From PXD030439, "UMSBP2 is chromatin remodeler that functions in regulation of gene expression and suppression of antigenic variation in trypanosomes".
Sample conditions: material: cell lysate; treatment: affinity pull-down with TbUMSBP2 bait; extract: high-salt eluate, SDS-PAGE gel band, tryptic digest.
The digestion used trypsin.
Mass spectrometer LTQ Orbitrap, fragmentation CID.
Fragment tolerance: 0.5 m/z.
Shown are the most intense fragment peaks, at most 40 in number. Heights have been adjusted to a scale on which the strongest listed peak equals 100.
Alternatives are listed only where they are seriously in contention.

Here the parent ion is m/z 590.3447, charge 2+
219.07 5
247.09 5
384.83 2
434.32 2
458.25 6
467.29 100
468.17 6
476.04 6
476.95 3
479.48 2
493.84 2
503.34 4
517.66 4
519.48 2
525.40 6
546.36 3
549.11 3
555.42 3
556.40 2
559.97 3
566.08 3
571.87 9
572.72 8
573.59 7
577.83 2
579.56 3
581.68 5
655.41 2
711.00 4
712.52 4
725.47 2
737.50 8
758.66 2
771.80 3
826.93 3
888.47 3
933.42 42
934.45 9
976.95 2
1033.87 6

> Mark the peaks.
y5: 525.40
y7 +LV: 737.50
y9 +PV: 933.42
y9++: 467.29
b2 +FV: 247.09
b5 +PVL: 556.40
b6 +V: 655.41
b7 +G: 712.52
y9 13C: 934.45

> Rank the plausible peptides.
FVPVLVGSAYK
Certainty: firm

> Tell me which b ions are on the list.
b2, b5, b6 and b7.

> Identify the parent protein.
Elongation factor G, mitochondrial (Tb10.70.2190, Q38BA0), residues 275 to 285.

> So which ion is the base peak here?
The identity of the m/z 467.29 peak is y9++: the last 9 residues (PVLVGSAYK), charge 2+.